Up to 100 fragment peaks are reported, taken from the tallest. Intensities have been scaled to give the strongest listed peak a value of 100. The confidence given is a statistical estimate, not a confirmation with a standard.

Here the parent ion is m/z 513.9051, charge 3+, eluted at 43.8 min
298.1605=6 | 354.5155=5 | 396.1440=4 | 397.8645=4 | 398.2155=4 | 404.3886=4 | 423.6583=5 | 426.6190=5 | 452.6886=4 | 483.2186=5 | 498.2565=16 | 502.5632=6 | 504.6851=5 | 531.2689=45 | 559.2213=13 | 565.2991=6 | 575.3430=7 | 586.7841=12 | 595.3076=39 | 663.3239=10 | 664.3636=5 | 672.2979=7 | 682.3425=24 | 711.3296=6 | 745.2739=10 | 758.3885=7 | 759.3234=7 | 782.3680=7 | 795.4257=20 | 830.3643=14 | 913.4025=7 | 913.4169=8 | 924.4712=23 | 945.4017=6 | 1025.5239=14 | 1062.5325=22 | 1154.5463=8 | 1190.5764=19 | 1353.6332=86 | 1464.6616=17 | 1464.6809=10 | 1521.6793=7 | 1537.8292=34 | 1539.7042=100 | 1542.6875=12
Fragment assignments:
| m/z | ion |
|---|---|
| 298.16 | y4^2+ |
| 398.22 | y6^2+ |
| 498.26 | y3 |
| 531.27 | y8^2+ |
| 586.78 | y9-H2O^2+ |
| 595.31 | y4 |
| 682.34 | y5 |
| 745.27 | b6 |
| 795.43 | y6 |
| 924.47 | y7 |
| 945.40 | b8 |
| 1190.58 | y9 |
| 1353.63 | y10 |
| 1464.66 | y11-H2O |
| 1539.70 | precursor |
Candidates:
1. GEYEHELSPHWR 99%
Modified residues: none | Molecular formula: C69H94N20O21 | Monoisotopic mass: 1538.6902 Da | Precursor error: +2.1 ppm | Intensity explained: 63% | Bond coverage: 8 of 11 | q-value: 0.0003 | Order not fixed by the main ion series: G1-E2, H10-R12

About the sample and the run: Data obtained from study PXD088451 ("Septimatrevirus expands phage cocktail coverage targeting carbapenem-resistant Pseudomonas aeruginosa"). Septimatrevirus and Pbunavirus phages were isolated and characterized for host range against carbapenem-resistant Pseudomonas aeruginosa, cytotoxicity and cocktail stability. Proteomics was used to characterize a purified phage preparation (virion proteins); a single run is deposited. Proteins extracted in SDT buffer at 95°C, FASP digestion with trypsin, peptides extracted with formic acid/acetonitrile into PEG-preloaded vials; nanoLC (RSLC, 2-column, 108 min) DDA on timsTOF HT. Digestion was done with trypsin. The instrument used was timsTOF HT.